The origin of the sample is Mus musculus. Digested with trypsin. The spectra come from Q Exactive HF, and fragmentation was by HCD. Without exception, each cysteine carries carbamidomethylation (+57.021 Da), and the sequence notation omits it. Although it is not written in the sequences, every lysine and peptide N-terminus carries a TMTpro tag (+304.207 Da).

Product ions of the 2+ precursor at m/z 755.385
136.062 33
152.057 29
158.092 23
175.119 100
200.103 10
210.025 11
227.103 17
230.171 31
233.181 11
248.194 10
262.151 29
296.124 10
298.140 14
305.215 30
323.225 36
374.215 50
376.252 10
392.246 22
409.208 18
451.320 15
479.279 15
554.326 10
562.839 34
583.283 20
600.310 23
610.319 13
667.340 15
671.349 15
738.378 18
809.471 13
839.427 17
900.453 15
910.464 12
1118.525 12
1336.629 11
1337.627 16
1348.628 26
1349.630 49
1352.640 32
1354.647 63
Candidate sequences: {"SSMGATAPEAQR": "99%"}
Elemental formula: C55[13C]7H105N17[15N]2O22S
Theoretical neutral mass: 1508.7578 Da
From protein: Protrudin (Zfyve27, Q3TXX3)
Order taken from the database: P8-E9, A10-Q11
Annotated peaks: y1+ (175.119), y3+ (374.215), y5+ (600.310), y6+ (671.349), y9+ (900.453), y11+ (1118.525), b1+ (392.246), b2+ (479.279), b3+ (610.319), b4+ (667.340), b5+ (738.378), b6+ (839.427), b7+ (910.464), y1-NH3+ (158.092), y5-NH3+ (583.283), internal-APE (298.140), whole tag (305.215)